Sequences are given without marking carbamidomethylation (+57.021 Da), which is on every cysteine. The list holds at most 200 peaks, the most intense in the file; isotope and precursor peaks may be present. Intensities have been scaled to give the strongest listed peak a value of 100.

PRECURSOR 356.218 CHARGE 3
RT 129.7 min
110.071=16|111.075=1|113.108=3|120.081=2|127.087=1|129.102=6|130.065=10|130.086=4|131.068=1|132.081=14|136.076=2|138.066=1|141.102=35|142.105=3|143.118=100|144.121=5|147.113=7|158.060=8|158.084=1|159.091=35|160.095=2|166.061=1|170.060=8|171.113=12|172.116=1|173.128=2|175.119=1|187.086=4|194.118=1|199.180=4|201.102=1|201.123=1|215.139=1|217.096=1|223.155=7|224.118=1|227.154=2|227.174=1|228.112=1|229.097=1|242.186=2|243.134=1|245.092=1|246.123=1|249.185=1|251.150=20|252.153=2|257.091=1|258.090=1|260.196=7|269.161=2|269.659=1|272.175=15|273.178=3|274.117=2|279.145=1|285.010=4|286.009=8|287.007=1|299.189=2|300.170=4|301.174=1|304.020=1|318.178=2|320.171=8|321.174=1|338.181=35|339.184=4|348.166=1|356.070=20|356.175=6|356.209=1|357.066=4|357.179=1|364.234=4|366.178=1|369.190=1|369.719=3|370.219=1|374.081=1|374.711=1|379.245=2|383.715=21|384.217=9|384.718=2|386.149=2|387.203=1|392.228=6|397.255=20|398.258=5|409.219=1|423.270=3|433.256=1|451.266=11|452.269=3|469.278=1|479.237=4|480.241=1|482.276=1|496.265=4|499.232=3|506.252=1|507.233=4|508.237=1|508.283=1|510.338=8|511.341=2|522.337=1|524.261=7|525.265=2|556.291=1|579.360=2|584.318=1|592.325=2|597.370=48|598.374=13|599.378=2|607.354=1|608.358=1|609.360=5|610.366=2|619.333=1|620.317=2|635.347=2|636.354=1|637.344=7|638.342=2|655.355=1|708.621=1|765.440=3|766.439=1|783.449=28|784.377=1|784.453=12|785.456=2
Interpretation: GLIWSLHLK (99%)
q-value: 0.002 | Observed mass: 1065.632 Da
Fragment matches:
ion	m/z
immonium H	110.071
immonium H M+1	111.075
y1-H2O	129.102
y1-NH3	130.086
a2	143.118
a2 M+1	144.121
y1	147.113
immonium W	159.091
immonium W M+1	160.095
b2	171.113
b2 M+1	172.116
internal SL-CO	173.128
internal LI-CO	199.180
internal SL	201.123
internal LH-CO	223.155
internal LI	227.174
y2-H2O	242.186
internal WS-CO	246.123
internal LH	251.150
internal LH M+1	252.153
y2	260.196
internal IW-CO	272.175
internal IW-CO M+1	273.178
internal WS	274.117
y5++	299.189
internal IW	300.170
internal IW M+1	301.174
internal SLH-H2O	320.171
internal SLH-H2O M+1	321.174
internal SLH	338.181
internal SLH M+1	339.184
internal LHL	364.234
internal IWS-H2O	369.190
y3-H2O	379.245
y6-NH3++	383.715
y6-NH3++ M+1	384.217
y6-NH3++ M+2	384.718
internal IWS	387.203
y6++	392.228
y3	397.255
y3 M+1	398.258
internal SLHL	451.266
internal SLHL M+1	452.269
y4	510.338
y4 M+1	511.341
internal WSLH	524.261
internal WSLH M+1	525.265
y5-H2O	579.360
y5	597.370
y5 M+1	598.374
y5 M+2	599.378
y6-H2O	765.440
y6-H2O M+1	766.439
y6	783.449
y6 M+1	784.453
y6 M+2	785.456

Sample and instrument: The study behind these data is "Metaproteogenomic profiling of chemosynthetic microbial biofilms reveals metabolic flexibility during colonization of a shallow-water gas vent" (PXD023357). Recorded for this sample: organism: microbial mat metagenome (Epsilon- and Gammaproteobacteria); material: filamentous microbial biofilm; setting: shallow-water marine gas vent, about 3 m depth; extract: total protein, Laemmli buffer and urea, in-gel trypsin digest; method: label-free nanoLC-MS/MS, C18, Q Exactive HF, data-dependent acquisition. Protease: trypsin.